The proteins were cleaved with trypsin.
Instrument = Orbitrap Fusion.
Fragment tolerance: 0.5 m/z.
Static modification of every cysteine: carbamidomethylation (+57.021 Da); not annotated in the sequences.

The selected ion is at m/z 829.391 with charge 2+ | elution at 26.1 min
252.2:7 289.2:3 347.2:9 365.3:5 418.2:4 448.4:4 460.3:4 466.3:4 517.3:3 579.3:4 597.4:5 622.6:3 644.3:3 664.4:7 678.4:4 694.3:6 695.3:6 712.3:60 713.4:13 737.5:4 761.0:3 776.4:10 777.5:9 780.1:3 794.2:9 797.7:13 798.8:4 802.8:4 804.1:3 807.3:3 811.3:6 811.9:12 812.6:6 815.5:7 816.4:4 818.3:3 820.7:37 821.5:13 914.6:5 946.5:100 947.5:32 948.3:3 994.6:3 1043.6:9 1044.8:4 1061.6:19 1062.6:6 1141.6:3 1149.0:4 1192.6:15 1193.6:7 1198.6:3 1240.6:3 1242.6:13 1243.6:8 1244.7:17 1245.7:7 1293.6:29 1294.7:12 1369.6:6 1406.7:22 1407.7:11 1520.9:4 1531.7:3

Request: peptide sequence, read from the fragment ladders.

A neutral mass of 1656.767 Da follows from the precursor at m/z 829.391 with charge 2+.

y ladder as read from the C-terminus, with water plus a proton (19.018) as the base:
y2 289.2: +270.2 = a gap that fits N + R (order open)
y3 418.2: +129.0 = E
y4 517.3: +99.1 = V
y5 664.4: +147.1 = F
y(n) 946.5: +282.1 = a stretch of undetermined residues
y(n) 1061.6: +115.1 = D
y(n) 1192.6: +131.0 = M
y(n) 1293.6: +101.0 = T
y(n) 1406.7: +113.1 = L/I
y(n) 1520.9: +114.2 = N
Subtract the last y ion from the whole peptide (MH+): 136.9 = H

In the b series, reading runs from the N-terminus and begins at a proton (1.007):
b2 252.2: +251.2 = a gap that fits H + N (order open)
b3 365.3: +113.1 = L/I
b4 466.3: +101.0 = T
b5 597.4: +131.1 = M
b6 712.3: +114.9 = D
b(n) 1141.6: +429.3 = a stretch of undetermined residues
b(n) 1240.6: +99.0 = V
b(n) 1369.6: +129.0 = E
Step from the last b ion to MH+ less water: 270.2 = a gap that fits N + R (order open)

So far the sequence reads HNLTMD[gap 282.1]FVE[gap 270.2], with masses in place of the unread parts. Mass does not tell L from I, so L stands for either.

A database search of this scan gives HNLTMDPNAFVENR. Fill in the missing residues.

282.1 = PNA (calculated 282.133)
270.2 = NR (calculated 270.144)
The peptide's calculated mass is 1656.768 Da.

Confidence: almost certain
Peaks accounted for: 289.2 y2, 418.2 y3, 517.3 y4, 664.4 y5, 946.5 y8, 1061.6 y9, 1192.6 y10, 1293.6 y11, 1406.7 y12, 1520.9 y13, 761.0 y13^2, 252.2 b2, 365.3 b3, 466.3 b4, 597.4 b5, 712.3 b6, 1141.6 b10, 1240.6 b11, 1369.6 b12, 1043.6 y9-H2O, 347.2 b3-H2O, 448.4 b4-H2O, 579.3 b5-H2O, 694.3 b6-H2O, 820.7 precursor-H2O^2, 713.4 b6 iso1, 947.5 y8 iso1, 1062.6 y9 iso1, 1193.6 y10 iso1, 1294.7 y11 iso1, 1407.7 y12 iso1